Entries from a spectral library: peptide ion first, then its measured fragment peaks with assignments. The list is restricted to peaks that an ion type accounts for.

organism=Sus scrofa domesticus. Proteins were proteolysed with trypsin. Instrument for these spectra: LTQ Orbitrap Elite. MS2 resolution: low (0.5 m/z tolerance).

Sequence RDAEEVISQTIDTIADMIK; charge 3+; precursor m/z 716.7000
450.8 15 b8^2
506.3 55 y4
507.3 14 y4 13C
510.6 11 y9^2
556.5 54 b10-H2O^2
561.3 11 y10^2
565.5 100 b10^2
577.3 50 y5
578.5 15 y5 13C
613.1 87 b11-H2O^2
622.1 30 b11^2
624.9 12 y11^2
679.5 22 b12^2
690.5 20 y6
720.9 13 b13-H2O^2
730.0 13 b13^2
791.6 25 y7
813.5 77 b7
814.4 11 b7 13C
822.3 80 b15^2
900.7 12 b8
906.6 90 y8
907.6 47 y8 13C
945.4 56 b17^2
992.8 31 b18-H2O^2
1001.9 84 b18^2
1028.6 12 b9
1120.7 15 y10
Assignment confidence: confident

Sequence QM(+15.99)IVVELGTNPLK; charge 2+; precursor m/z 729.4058
357.3 3 y3
372.2 6 b3-NH3
460.4 6 a4
471.2 13 y4 or b4-NH3
570.2 10 b5-NH3
629.4 13 y6
630.4 5 y6 13C
720.6 100 precursor-H2O^2
742.6 9 y7
743.6 3 y7 13C
871.5 18 y8
872.5 10 y8 13C
970.7 15 y9
971.7 11 y9 13C
1069.6 5 y10
1070.7 3 y10 13C
1182.7 4 y11
Assignment confidence: confident

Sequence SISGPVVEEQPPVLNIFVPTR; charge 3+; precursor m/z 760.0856
373.3 27 y3
472.3 16 y4
541.5 6 b6
619.4 45 y5
620.4 9 y5 13C
622.4 14 b7-H2O
623.5 7 b7-H2O 13C
627.1 100 y11^2
640.5 17 b7
641.5 4 b7 13C
660.5 7 b13^2
690.9 7 y12^2
717.0 9 b14^2
732.4 9 y6
733.5 4 y6 13C
820.3 28 y14^2
830.7 63 b16^2
846.6 13 y7
847.6 6 y7 13C
869.8 8 y15^2
904.3 14 b17^2
953.8 39 b18^2
959.7 5 y8
1026.6 40 b10
1027.7 13 b10 13C
1040.0 6 y19^2
1253.0 4 y11
Assignment confidence: confident

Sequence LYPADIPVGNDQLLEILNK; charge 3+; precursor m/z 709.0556
249.2 3 a2
487.4 8 y4
560.5 7 b5
561.4 3 b5 13C
616.5 17 y5
617.5 8 y5 13C
628.9 10 y11^2
642.5 5 b12^2
673.4 53 b6
674.5 16 b6 13C
727.1 100 y13^2
729.6 14 y6
730.6 4 y6 13C
755.7 5 b14^2
783.7 13 y14^2
820.2 10 b15^2
842.7 9 y7
869.6 7 b8
870.6 4 b8 13C
876.7 26 y16^2 or b16^2
925.3 83 y17^2
933.1 8 b17^2
1283.8 3 b12
1396.7 5 b13
Assignment confidence: confident

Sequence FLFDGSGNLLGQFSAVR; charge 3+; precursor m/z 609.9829
261.2 6 b2
345.2 19 y3
354.5 8 y6^2
432.3 45 y4
433.2 9 y4 13C
439.4 13 y8^2
476.5 18 b9^2
523.5 11 b4
532.9 29 b10^2
561.2 17 b11^2 or y5-H2O
579.4 56 y5
625.6 10 b12^2
653.7 6 y13^2
699.1 55 b13^2
707.6 22 y6
710.8 8 y14^2
742.6 32 b14^2
764.5 100 y7
765.5 38 y7 13C
769.1 14 b15-H2O^2
777.9 8 b15^2
784.7 35 y15^2
827.7 30 b16^2
838.5 22 b8
839.5 6 b8 13C
877.7 12 y8
933.6 6 b9-H2O
951.5 53 b9
952.6 33 b9 13C
1064.5 13 b10
1121.7 6 b11
1249.8 9 b12
1250.8 6 b12 13C
Assignment confidence: confident

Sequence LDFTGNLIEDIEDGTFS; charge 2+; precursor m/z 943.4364
526.3 17 y5
631.4 11 b6-NH3
648.5 16 b6
655.3 30 y6
744.4 28 b7-NH3
750.4 9 y7-H2O
761.4 24 b7
768.4 12 y7
857.6 47 b8-NH3
858.5 10 b8-NH3 13C
874.5 64 b8
883.5 43 y8
985.6 11 b9-H2O
994.4 25 y9-H2O
1003.6 52 b9
1012.5 100 y9
1107.6 10 y10-H2O
1118.7 35 b10
1125.6 47 y10
1126.7 12 y10 13C
1231.7 66 b11
1232.8 9 b11 13C
1238.7 13 y11
1360.8 52 b12
1409.8 12 y13
1475.7 15 b13
1510.8 15 y14
1615.9 48 b15-H2O
1617.0 9 b15-H2O 13C
1634.0 52 b15
Assignment confidence: confident